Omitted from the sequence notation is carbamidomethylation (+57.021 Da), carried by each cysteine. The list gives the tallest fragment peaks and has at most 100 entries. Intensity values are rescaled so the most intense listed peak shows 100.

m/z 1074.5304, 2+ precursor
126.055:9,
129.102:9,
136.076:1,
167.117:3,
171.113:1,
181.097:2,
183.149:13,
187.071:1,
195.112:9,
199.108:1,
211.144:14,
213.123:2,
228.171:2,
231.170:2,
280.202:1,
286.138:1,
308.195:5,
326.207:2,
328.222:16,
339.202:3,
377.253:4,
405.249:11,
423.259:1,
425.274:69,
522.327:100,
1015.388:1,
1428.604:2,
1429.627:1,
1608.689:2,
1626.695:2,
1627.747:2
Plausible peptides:
1) GEVKPIQMDDGEEPTPPPIV: 0.90
Modified residues: none | Molecular formula: C94H150N22O33S | Matched intensity: 87% | Cleavages seen: 6 of 19 | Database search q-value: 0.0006
Peak assignments: 167.12 internal PP-CO; 171.11 internal PT-CO; 181.10 internal PT-H2O; 183.15 internal PI-CO; 187.07 b2; 195.11 internal PP; 199.11 internal PT; 211.14 internal PI; 228.17 internal VK; 231.17 y2; 286.14 b3; 308.20 internal PPI; 328.22 y3; 339.20 internal PIQ; 405.25 internal PPPI; 425.27 y4; 522.33 y5

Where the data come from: Digestion: trypsin. The experiment used Q Exactive as its mass spectrometer. Peaks come from MaxQuant's processed lists, in which most multiply charged fragments are given as 1+.